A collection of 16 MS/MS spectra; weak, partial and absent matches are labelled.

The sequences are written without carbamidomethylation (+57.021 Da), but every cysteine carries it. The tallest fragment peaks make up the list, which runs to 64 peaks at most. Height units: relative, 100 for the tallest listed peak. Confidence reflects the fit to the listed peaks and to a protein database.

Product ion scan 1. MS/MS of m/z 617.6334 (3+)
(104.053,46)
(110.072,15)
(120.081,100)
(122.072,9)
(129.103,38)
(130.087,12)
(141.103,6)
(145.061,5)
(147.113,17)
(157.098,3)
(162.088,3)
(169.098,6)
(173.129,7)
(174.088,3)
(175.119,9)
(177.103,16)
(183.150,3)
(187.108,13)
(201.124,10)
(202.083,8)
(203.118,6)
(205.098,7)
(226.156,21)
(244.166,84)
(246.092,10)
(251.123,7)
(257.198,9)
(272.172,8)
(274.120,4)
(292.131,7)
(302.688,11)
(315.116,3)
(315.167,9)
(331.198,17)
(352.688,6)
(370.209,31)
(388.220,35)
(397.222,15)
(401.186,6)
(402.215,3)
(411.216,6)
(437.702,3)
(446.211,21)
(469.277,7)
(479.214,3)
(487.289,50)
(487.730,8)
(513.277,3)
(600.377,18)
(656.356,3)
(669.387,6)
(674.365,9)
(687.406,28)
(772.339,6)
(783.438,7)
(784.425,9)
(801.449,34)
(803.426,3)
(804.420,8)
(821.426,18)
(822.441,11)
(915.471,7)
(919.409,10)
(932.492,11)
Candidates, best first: {"KKS[+79.9663]GFSGFMNSLVGSPK": "55%", "KKSGFS[+79.9663]GFMNSLVGSPK": "40%"}
Protein's organism: Neurospora crassa
Identified fragments (best match):
- 147.113: y(1)
- 244.166: y(2)
- 331.198: y(3)
- 388.220: y(4)
- 487.289: y(5)
- 600.377: y(6)
- 687.406: y(7)
- 801.449: y(8)
- 932.492: y(9)
- 257.198: b(2)
- 129.103: b(2)++
- 772.339: b(7)
- 919.409: b(8)
- 130.087: y(1)-NH3
- 226.156: y(2)-H2O
- 157.098: y(3)-H2O++
- 370.209: y(4)-H2O
- 469.277: y(5)-H2O
- 783.438: y(8)-H2O
- 784.425: y(8)-NH3
- 915.471: y(9)-NH3
- 674.365: b(7)-H3PO4
- 821.426: b(8)-H3PO4
- 411.216: b(8)-H3PO4++
- 145.061: int SG
- 173.129: int SL-CO
- 174.088: int NS-CO
- 177.103: int GF-CO
- 201.124: int SL
- 202.083: int NS
- 205.098: int GF
- 246.092: int MN
- 274.120: int GFS-H2O
- 292.131: int GFS
- 315.167: int NSL
- 446.211: int MNSL
- 104.053: Imm-M
- 120.081: Imm-F

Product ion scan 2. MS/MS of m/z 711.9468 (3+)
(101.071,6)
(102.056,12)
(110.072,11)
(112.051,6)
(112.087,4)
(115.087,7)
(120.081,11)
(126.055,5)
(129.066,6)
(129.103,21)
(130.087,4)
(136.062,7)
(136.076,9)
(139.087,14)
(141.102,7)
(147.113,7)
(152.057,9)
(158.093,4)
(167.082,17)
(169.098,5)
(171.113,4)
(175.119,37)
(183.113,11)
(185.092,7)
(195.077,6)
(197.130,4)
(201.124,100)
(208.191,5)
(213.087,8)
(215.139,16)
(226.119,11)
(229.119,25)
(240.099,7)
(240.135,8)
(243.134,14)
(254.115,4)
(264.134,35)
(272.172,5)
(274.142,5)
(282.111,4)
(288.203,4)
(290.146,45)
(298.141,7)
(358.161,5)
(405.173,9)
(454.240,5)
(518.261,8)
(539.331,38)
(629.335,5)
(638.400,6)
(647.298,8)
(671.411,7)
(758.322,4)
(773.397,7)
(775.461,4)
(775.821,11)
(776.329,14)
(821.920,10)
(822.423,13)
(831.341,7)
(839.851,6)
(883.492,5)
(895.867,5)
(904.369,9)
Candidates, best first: {"DLEQGFRDDS[+79.9663]DEEIDDR": "99%"}
Cleavages seen: 7 of 16 | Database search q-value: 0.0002 | Protein's organism: Neurospora crassa
Identified fragments:
- 175.119: y(1)
- 290.146: y(2)
- 405.173: y(3)
- 518.261: y(4)
- 647.298: y(5)
- 229.119: b(2)
- 358.161: b(3)
- 158.093: y(1)-NH3
- 775.821: y(13)-H3PO4++
- 839.851: y(14)-H3PO4++
- 904.369: y(15)-H3PO4++
- 201.124: a(2)
- 215.139: int LE-CO
- 243.134: int LE
- 101.071: Imm-Q
- 102.056: Imm-E
- 112.087: Imm-R-NH3
- 120.081: Imm-F
- 776.329: y(13)-H3PO4++ M+1

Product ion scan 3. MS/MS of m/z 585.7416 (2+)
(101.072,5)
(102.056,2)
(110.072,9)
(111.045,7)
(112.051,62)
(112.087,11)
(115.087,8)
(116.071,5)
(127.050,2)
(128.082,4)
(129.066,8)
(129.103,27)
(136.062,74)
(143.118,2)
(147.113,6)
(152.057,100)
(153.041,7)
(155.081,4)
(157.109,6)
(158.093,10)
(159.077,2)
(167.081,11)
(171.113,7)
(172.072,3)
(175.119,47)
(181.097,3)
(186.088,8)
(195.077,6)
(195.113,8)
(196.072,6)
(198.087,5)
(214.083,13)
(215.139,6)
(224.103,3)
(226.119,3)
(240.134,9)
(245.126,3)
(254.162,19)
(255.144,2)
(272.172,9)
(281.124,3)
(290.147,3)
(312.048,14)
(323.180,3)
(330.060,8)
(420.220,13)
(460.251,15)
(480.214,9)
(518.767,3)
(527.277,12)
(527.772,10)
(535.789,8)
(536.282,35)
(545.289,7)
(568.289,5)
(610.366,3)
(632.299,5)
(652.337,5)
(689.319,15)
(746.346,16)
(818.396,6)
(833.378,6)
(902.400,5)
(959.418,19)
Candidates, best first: {"IGS[+79.9663]SGGGDAVDR": "95%"}
Cleavages seen: 8 of 11 | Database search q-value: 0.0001 | Protein's organism: Neurospora crassa
Identified fragments:
- 175.119: y(1)
- 290.147: y(2)
- 460.251: y(4)
- 632.299: y(6)
- 689.319: y(7)
- 746.346: y(8)
- 833.378: y(9)
- 171.113: b(2)
- 157.109: y(1)-H2O
- 158.093: y(1)-NH3
- 902.400: y(10)-H3PO4
- 959.418: y(11)-H3PO4
- 480.214: y(11)-H3PO4++
- 240.134: b(3)-H3PO4
- 143.118: a(2)
- 172.072: int GGG
- 112.087: Imm-R-NH3

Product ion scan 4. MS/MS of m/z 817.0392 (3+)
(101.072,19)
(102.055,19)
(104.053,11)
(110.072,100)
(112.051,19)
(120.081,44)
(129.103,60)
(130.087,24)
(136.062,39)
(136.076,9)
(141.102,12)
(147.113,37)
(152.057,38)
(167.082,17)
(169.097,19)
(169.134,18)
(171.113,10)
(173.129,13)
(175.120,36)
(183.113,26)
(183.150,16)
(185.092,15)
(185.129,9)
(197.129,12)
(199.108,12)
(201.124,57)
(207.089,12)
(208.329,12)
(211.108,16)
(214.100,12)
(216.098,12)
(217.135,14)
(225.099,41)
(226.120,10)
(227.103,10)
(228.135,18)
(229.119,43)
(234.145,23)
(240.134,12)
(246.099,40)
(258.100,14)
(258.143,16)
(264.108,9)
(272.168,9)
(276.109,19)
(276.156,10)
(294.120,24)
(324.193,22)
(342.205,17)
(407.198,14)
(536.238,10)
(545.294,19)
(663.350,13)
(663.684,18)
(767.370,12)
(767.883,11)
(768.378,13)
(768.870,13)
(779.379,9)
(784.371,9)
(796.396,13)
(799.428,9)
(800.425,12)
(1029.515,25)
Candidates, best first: {"HSS[+79.9663]PPVRAPTSTEGTSLQEMEK": "85%"}
Cleavages seen: 6 of 21 | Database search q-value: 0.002 | Protein's organism: Neurospora crassa
Identified fragments:
- 147.113: y(1)
- 276.156: y(2)
- 407.198: y(3)
- 536.238: y(4)
- 1029.515: y(19)++
- 225.099: b(2)
- 129.103: y(1)-H2O
- 130.087: y(1)-NH3
- 258.143: y(2)-H2O
- 207.089: b(2)-H2O
- 294.120: b(3)-H3PO4
- 101.072: Imm-Q
- 102.055: Imm-E
- 104.053: Imm-M
- 110.072: Imm-H

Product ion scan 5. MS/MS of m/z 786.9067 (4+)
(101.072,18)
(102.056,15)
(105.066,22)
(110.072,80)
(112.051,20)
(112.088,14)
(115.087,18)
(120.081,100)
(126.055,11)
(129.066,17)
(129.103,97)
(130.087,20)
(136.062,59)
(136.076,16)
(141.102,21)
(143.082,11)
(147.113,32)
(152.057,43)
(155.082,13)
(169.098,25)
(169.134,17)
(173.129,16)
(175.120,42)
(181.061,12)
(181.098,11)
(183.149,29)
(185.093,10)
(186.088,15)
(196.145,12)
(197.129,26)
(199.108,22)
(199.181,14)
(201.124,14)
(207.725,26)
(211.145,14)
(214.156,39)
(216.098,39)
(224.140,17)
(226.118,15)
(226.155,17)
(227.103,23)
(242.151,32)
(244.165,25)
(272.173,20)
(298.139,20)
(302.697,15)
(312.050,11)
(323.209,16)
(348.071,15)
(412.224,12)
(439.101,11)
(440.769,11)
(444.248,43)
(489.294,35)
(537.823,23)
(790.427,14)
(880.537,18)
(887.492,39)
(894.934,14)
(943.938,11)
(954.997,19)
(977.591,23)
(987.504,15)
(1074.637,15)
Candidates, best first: {"RAS[+79.9663]EGGTM[+15.9949]TTDIGRFPLLAPPPLHSVSLK": "30%", "RASEGGT[+79.9663]M[+15.9949]TTDIGRFPLLAPPPLHSVSLK": "15%", "RASEGGTM[+15.9949]T[+79.9663]TDIGRFPLLAPPPLHSVSLK": "10%", "RASEGGTM[+15.9949]TT[+79.9663]DIGRFPLLAPPPLHSVSLK": "5%"}
Identified fragments (best match):
- 147.113: y(1)
- 224.140: y(6)+++
- 880.537: y(8)
- 440.769: y(8)++
- 977.591: y(9)
- 489.294: y(9)++
- 1074.637: y(10)
- 537.823: y(10)++
- 943.938: b(17)++
- 129.103: y(1)-H2O
- 130.087: y(1)-NH3
- 894.934: b(17)-H3PO4++
- 216.098: int GGT
- 102.056: Imm-E
- 110.072: Imm-H
- 112.088: Imm-R-NH3
- 120.081: Imm-F

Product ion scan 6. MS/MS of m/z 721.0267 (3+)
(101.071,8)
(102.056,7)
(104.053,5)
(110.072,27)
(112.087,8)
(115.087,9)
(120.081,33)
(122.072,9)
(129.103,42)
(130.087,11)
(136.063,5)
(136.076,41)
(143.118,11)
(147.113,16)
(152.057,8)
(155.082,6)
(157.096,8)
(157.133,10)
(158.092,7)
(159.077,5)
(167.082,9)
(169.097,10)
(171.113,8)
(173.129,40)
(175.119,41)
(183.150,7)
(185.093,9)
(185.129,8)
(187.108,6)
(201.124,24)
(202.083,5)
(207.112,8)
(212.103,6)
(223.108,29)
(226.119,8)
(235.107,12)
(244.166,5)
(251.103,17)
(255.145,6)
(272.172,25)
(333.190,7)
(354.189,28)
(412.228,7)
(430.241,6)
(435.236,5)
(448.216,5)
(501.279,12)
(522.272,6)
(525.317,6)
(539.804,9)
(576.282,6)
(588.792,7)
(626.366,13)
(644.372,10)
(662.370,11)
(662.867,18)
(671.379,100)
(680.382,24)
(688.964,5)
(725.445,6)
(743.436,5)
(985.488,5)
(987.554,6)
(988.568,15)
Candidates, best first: {"SPLHSPLTAS[+79.9663]PSYVTLASPR": "65%", "SPLHSPLT[+79.9663]ASPSYVTLASPR": "10%", "SPLHSPLTASPSY[+79.9663]VTLASPR": "5%"}
Identified fragments (best match):
- 175.119: y(1)
- 272.172: y(2)
- 430.241: y(4)
- 644.372: y(6)
- 743.436: y(7)
- 185.093: b(2)
- 435.236: b(4)
- 522.272: b(5)
- 158.092: y(1)-NH3
- 255.145: y(2)-NH3
- 412.228: y(4)-H2O
- 207.112: y(4)-NH3++
- 525.317: y(5)-H2O
- 626.366: y(6)-H2O
- 167.082: b(2)-H2O
- 157.096: a(2)
- 110.072: Imm-H
- 112.087: Imm-R-NH3
- 136.076: Imm-Y

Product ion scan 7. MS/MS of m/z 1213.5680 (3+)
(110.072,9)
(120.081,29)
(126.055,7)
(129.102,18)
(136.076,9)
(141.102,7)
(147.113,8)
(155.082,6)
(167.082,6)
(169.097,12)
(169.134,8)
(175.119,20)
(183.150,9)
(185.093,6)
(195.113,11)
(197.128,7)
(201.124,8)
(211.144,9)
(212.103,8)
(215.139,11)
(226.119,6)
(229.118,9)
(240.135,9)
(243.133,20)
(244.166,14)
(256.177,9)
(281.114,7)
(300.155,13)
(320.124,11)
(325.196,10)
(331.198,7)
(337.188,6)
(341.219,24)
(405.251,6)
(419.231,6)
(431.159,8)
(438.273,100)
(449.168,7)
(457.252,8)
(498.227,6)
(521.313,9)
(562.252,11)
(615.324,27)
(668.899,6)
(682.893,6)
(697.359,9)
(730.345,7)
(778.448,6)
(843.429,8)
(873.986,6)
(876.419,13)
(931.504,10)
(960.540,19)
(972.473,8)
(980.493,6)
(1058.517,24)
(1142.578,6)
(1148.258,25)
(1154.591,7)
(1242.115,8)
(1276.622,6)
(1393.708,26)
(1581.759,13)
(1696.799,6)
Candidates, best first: {"RVS[+79.9663]LPRAES[+79.9663]PPPLPGIDDGMPGPAVELDASPANR": "90%"}
Cleavages seen: 12 of 33 | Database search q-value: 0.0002 | Protein's organism: Neurospora crassa
Identified fragments:
- 175.119: y(1)
- 457.252: y(4)
- 615.324: y(6)
- 730.345: y(7)
- 843.429: y(8)
- 972.473: y(9)
- 1142.578: y(11)
- 1393.708: y(14)
- 697.359: y(14)++
- 1581.759: y(16)
- 1696.799: y(17)
- 1242.115: y(25)++
- 256.177: b(2)
- 1276.622: y(26)-H3PO4++
- 120.081: b(2)-NH3++
- 325.196: b(3)-H3PO4
- 1058.517: b(9)-H3PO4
- 980.493: b(18)-H3PO4++
- 226.119: int GPA
- 300.155: int AVE
- 405.251: int PPPL

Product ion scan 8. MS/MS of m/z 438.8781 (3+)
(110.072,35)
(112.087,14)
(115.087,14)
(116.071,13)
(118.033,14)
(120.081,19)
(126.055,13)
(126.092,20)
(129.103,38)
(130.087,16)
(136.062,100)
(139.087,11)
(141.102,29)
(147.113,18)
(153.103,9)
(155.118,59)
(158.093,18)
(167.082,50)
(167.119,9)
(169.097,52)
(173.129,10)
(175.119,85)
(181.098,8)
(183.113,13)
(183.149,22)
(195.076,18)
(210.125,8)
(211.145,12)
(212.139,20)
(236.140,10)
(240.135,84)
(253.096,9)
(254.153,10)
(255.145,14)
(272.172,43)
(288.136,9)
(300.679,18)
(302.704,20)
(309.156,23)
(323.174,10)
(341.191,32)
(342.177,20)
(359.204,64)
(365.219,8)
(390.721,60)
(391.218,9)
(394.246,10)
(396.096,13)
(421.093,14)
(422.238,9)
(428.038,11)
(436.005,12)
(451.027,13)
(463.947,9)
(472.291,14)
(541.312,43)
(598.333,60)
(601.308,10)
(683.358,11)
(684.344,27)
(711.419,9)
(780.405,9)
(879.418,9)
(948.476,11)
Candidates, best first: {"KS[+79.9663]SFAINTNPR": "40%", "KSS[+79.9663]FAINTNPR": "35%", "KSSFAINT[+79.9663]NPR": "15%"}
Protein's organism: Neurospora crassa
Identified fragments (best match):
- 175.119: y(1)
- 272.172: y(2)
- 601.308: y(5)
- 158.093: y(1)-NH3
- 255.145: y(2)-NH3
- 112.087: Imm-R-NH3
- 120.081: Imm-F

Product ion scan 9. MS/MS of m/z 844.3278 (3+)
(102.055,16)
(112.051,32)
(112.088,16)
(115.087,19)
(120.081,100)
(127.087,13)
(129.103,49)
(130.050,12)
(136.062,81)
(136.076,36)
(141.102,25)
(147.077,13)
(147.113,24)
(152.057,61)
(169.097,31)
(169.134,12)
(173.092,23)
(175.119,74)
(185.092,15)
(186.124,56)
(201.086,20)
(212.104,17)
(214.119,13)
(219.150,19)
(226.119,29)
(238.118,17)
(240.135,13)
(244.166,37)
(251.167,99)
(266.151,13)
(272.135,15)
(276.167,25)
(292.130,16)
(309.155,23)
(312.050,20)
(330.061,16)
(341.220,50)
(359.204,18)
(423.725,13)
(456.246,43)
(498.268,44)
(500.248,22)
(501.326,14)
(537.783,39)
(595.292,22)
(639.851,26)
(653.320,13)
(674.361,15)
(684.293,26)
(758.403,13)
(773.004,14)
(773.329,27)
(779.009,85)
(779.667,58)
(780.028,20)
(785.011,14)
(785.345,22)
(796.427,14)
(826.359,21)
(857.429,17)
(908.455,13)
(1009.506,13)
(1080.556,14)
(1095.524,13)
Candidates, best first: {"RDLDS[+79.9663]DYDS[+79.9663]DDVEETDIGRR": "75%", "RDLDS[+79.9663]DY[+79.9663]DSDDVEETDIGRR": "10%"}
Protein's organism: Neurospora crassa
Identified fragments (best match):
- 175.119: y(1)
- 501.326: y(4)
- 251.167: y(4)++
- 359.204: y(6)++
- 423.725: y(7)++
- 537.783: y(9)++
- 595.292: y(10)++
- 272.135: b(2)
- 500.248: b(4)
- 826.359: y(14)-H3PO4++
- 684.293: b(6)-H3PO4
- 102.055: Imm-E
- 112.088: Imm-R-NH3
- 136.076: Imm-Y

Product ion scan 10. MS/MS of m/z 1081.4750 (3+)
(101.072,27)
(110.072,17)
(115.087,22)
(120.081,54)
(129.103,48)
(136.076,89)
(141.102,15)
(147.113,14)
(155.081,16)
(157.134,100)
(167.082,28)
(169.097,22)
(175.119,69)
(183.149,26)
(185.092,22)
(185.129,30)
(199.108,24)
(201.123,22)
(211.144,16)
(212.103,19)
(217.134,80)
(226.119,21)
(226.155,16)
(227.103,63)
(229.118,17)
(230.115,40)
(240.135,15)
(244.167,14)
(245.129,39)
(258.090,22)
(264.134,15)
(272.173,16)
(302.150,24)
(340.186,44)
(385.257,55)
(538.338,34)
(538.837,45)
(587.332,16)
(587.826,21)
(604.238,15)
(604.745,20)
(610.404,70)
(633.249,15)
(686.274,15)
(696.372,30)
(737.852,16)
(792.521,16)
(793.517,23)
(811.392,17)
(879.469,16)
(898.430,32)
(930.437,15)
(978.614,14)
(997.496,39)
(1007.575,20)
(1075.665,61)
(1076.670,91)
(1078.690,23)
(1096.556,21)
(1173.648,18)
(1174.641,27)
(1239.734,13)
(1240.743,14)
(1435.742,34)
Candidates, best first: {"KGDLMQTSCGSPCY[+79.9663]AAPELVVSDSLYTGR": "35%", "KGDLMQTSCGS[+79.9663]PCYAAPELVVSDSLYTGR": "35%", "KGDLMQTS[+79.9663]CGSPCYAAPELVVSDSLYTGR": "10%", "KGDLMQT[+79.9663]SCGSPCYAAPELVVSDSLYTGR": "10%"}
Protein's organism: Neurospora crassa
Identified fragments (best match):
- 175.119: y(1)
- 696.372: y(6)
- 811.392: y(7)
- 898.430: y(8)
- 997.496: y(9)
- 1096.556: y(10)
- 1435.742: y(13)
- 169.097: b(2)-NH3
- 199.108: b(4)-NH3++
- 264.134: b(5)-H2O++
- 240.135: int AAP
- 340.186: int PEL
- 101.072: Imm-Q
- 136.076: Imm-Y

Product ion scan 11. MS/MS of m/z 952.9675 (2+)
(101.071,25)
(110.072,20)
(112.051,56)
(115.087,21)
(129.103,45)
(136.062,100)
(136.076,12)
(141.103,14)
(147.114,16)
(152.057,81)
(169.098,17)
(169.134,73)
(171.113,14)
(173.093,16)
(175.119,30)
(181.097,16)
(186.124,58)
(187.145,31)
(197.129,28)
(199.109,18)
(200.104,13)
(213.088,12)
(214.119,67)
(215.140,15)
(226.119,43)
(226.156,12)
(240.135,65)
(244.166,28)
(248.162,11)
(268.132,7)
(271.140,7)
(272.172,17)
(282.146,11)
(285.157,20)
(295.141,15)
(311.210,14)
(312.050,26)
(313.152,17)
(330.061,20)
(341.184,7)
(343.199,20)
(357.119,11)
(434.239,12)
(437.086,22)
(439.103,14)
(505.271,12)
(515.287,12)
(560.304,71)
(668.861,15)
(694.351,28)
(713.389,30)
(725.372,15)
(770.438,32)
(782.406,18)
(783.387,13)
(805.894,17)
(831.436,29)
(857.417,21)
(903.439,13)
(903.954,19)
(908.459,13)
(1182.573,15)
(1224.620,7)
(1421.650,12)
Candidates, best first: {"TIQAAVESPKS[+79.9663]PTSPSPK": "60%", "TIQAAVES[+79.9663]PKSPTSPSPK": "25%"}
Protein's organism: Neurospora crassa
Identified fragments (best match):
- 147.114: y(1)
- 244.166: y(2)
- 515.287: y(5)
- 215.140: b(2)
- 343.199: b(3)
- 713.389: b(7)
- 129.103: y(1)-H2O
- 226.156: y(2)-H2O
- 197.129: b(2)-H2O
- 782.406: b(8)-H2O
- 783.387: b(8)-NH3
- 187.145: a(2)
- 101.071: Imm-Q

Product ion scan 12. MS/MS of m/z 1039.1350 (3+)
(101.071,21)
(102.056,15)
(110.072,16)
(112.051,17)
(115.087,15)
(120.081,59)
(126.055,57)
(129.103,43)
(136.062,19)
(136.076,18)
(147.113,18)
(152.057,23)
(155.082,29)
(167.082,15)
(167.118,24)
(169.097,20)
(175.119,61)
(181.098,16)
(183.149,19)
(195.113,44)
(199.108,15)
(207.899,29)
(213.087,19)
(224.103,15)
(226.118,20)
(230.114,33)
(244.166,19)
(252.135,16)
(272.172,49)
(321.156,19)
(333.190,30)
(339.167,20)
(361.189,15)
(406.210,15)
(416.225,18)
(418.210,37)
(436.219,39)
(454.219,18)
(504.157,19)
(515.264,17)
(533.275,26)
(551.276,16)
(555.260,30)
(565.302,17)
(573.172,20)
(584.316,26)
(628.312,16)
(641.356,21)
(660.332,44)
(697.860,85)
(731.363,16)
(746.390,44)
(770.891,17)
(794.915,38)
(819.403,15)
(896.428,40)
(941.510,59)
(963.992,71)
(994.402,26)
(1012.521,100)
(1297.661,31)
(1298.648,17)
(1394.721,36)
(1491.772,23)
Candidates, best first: {"QGT[+79.9663]PGS[+79.9663]VTGFPPPSGPPPPGMAPLAPTEGTR": "50%", "QGT[+79.9663]PGSVT[+79.9663]GFPPPSGPPPPGMAPLAPTEGTR": "30%", "QGTPGS[+79.9663]VT[+79.9663]GFPPPSGPPPPGMAPLAPTEGTR": "10%"}
Protein's organism: Neurospora crassa
Identified fragments (best match):
- 175.119: y(1)
- 333.190: y(3)
- 660.332: y(6)
- 731.363: y(7)
- 941.510: y(9)
- 1297.661: y(13)
- 1394.721: y(14)
- 697.860: y(14)++
- 1491.772: y(15)
- 746.390: y(15)++
- 794.915: y(16)++
- 963.992: y(20)++
- 1012.521: y(21)++
- 504.157: b(5)-NH3
- 994.402: b(10)-H3PO4
- 101.071: a(1)
- 155.082: int PG
- 167.118: int PP-CO
- 169.097: int AP
- 181.098: int PT-H2O
- 195.113: int PP
- 199.108: int PT
- 252.135: int GPP
- 339.167: int PPSG
- 436.219: int PPPSG
- 533.275: int PPPSGP
- 102.056: Imm-E
- 120.081: Imm-F

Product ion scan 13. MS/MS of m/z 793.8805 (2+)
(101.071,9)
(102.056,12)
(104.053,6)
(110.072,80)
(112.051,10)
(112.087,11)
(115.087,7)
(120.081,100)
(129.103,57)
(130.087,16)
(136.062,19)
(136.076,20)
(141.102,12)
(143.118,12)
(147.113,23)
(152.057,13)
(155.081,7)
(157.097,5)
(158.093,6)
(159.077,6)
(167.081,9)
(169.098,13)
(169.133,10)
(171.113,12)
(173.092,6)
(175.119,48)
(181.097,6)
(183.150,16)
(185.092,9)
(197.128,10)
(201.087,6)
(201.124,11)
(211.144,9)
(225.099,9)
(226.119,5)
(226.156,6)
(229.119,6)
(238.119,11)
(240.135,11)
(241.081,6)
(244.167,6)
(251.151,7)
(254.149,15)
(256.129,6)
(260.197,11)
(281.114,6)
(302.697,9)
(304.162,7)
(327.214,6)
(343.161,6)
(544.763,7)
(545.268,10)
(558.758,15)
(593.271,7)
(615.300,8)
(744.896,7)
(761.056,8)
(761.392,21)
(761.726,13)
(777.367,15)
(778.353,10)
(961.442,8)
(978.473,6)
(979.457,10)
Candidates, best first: {"S[+79.9663]ALSHDGESLHLLK": "45%", "SALS[+79.9663]HDGESLHLLK": "30%", "SALSHDGES[+79.9663]LHLLK": "10%"}
Protein's organism: Neurospora crassa
Identified fragments (best match):
- 147.113: y(1)
- 260.197: y(2)
- 129.103: y(1)-H2O
- 130.087: y(1)-NH3
- 254.149: b(3)-H3PO4
- 593.271: b(6)-H3PO4
- 979.457: b(10)-H3PO4
- 558.758: b(11)-H3PO4++
- 615.300: b(12)-H3PO4++
- 744.896: precursor-H3PO4++
- 102.056: Imm-E
- 110.072: Imm-H

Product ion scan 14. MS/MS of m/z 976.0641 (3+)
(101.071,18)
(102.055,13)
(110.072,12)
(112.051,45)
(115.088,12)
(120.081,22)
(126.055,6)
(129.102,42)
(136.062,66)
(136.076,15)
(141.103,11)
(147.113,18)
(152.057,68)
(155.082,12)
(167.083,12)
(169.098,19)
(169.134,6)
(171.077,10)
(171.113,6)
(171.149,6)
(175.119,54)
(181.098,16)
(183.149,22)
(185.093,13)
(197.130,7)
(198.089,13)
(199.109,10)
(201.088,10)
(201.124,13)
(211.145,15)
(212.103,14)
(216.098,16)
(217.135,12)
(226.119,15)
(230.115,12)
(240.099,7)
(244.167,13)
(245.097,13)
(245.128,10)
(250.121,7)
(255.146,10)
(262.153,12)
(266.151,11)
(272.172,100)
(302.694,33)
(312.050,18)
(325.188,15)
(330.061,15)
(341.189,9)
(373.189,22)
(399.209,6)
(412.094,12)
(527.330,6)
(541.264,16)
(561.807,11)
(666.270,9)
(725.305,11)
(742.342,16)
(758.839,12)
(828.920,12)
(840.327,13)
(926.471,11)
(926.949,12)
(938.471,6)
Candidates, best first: {"M[+15.9949]SPLNTDSSPFQSSPMS[+79.9663]PVDNATS[+79.9663]PR": "25%", "MS[+79.9663]PLNTDSSPFQSSPM[+15.9949]SPVDNATS[+79.9663]PR": "20%"}
Identified fragments (best match):
- 175.119: y(1)
- 272.172: y(2)
- 725.305: y(6)
- 840.327: y(7)
- 255.146: y(2)-NH3
- 341.189: y(3)-H3PO4
- 742.342: y(7)-H3PO4
- 938.471: y(9)-H3PO4
- 171.077: b(2)-CH4SO
- 325.188: int PLN
- 373.189: int PFQ
- 541.264: int PLNTD
- 101.071: Imm-Q
- 120.081: Imm-F

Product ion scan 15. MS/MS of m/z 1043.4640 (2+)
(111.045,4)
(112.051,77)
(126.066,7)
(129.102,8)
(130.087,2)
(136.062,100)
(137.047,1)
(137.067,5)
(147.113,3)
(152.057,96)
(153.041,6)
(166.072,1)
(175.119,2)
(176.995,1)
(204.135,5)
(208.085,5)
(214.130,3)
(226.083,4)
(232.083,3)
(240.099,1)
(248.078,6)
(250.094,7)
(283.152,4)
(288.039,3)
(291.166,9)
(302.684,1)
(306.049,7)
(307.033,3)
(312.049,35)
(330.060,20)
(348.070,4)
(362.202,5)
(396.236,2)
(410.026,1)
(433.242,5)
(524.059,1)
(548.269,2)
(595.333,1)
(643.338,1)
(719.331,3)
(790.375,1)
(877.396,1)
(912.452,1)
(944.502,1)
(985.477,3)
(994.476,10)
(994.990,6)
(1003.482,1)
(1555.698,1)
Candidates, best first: {"RGS[+79.9663]LAQTSEQASAGNDAASGK": "75%", "RGSLAQTS[+79.9663]EQASAGNDAASGK": "10%", "RGSLAQT[+79.9663]SEQASAGNDAASGK": "5%"}
Protein's organism: Neurospora crassa
Identified fragments (best match):
- 147.113: y(1)
- 204.135: y(2)
- 291.166: y(3)
- 362.202: y(4)
- 433.242: y(5)
- 548.269: y(6)
- 719.331: y(8)
- 790.375: y(9)
- 877.396: y(10)
- 214.130: b(2)
- 129.102: y(1)-H2O
- 130.087: y(1)-NH3
- 283.152: b(3)-H3PO4
- 396.236: b(4)-H3PO4
- 595.333: b(6)-H3PO4
- 912.452: b(9)-H3PO4
- 1555.698: b(16)-H3PO4
- 994.476: precursor-H3PO4++

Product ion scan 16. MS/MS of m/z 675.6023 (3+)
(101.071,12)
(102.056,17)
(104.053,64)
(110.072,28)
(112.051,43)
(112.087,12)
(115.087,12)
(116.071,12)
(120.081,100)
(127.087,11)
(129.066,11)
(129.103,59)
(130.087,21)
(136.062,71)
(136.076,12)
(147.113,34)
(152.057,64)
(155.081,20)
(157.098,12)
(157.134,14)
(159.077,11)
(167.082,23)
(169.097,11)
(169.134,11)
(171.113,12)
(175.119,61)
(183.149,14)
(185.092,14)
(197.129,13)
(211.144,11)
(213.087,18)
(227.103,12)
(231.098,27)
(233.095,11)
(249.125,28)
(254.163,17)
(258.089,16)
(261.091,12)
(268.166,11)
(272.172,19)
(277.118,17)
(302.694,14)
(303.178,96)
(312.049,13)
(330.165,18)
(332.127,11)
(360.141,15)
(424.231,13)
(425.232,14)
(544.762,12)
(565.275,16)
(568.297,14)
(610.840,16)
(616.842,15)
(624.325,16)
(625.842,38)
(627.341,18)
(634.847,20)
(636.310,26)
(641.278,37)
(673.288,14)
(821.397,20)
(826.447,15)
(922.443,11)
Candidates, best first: {"GSMEAMTMS[+79.9663]PTGQAFDQR": "85%"}
Cleavages seen: 6 of 17 | Protein's organism: Neurospora crassa
Identified fragments:
- 175.119: y(1)
- 303.178: y(2)
- 565.275: y(4)
- 636.310: y(5)
- 821.397: y(7)
- 922.443: y(8)
- 544.762: y(10)-H3PO4++
- 258.089: b(3)-H2O
- 332.127: int MEA
- 101.071: Imm-Q
- 102.056: Imm-E
- 104.053: Imm-M
- 112.087: Imm-R-NH3
- 120.081: Imm-F

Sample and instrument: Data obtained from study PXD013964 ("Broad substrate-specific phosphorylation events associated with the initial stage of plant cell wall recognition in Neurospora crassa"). Taxonomy: Neurospora crassa. Protease used: trypsin. These spectra were measured on Q Exactive.